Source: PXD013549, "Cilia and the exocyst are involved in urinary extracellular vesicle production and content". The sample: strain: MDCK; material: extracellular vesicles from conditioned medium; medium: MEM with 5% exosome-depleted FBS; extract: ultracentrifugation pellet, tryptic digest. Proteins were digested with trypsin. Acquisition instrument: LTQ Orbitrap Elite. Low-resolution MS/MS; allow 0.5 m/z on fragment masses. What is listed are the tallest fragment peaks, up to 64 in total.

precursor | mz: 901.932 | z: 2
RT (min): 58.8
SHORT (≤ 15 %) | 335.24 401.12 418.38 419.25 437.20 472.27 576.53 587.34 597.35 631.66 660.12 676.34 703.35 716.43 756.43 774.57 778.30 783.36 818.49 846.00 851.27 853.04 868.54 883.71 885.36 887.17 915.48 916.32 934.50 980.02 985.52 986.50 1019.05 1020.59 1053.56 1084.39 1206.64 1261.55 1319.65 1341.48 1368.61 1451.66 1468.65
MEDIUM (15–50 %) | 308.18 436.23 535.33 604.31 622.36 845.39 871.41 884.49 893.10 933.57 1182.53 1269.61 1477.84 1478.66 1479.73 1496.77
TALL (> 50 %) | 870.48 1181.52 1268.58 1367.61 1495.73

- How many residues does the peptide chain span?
  The peptide is 15 residues long.

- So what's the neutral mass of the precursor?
  A neutral mass of 1801.849 Da follows from (m/z − 1.00728) × 2.

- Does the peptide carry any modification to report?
  Yes. What should be reported: carbamidomethylation on H2 and carbamidomethylation on C14.

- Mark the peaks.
  335.24 y2, 597.35 y4, 783.36 y6, 870.48 y7, 985.52 y8, 1084.39 y9, 1181.52 y10, 1268.58 y11, 1367.61 y12, 1495.73 y13, 845.39 y14++, 308.18 b2, 436.23 b3, 535.33 b4, 622.36 b5, 818.49 b7, 933.57 b8, 1020.59 b9, 1206.64 b11, 1468.65 b13, 1478.66 y13-NH3, 418.38 b3-H2O, 604.31 b5-H2O, 915.48 b8-H2O, 1451.66 b13-NH3, 893.10 p-H2O++, 437.20 b3 iso1, 871.41 y7 iso1, 934.50 b8 iso1, 986.50 y8 iso1, 1182.53 y10 iso1, 1269.61 y11 iso1, 1368.61 y12 iso1, 1479.73 y13-NH3 iso1, 1496.77 y13 iso1

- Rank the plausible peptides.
  LH(cam)QVSPVDSGEYVC(cam)R, probability 85%; alternatively (cam)-LHQVSPVDSGEYVC(cam)R, probability 5%

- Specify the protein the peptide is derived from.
  Basement membrane-specific heparan sulfate proteoglycan core protein (HSPG2, A0A8C0RAX9), residues 2150 to 2164; number of other genes with the same peptide: 1.

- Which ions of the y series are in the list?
  y2, y4, y6, y7, y8, y9, y10, y11, y12, y13 and y14.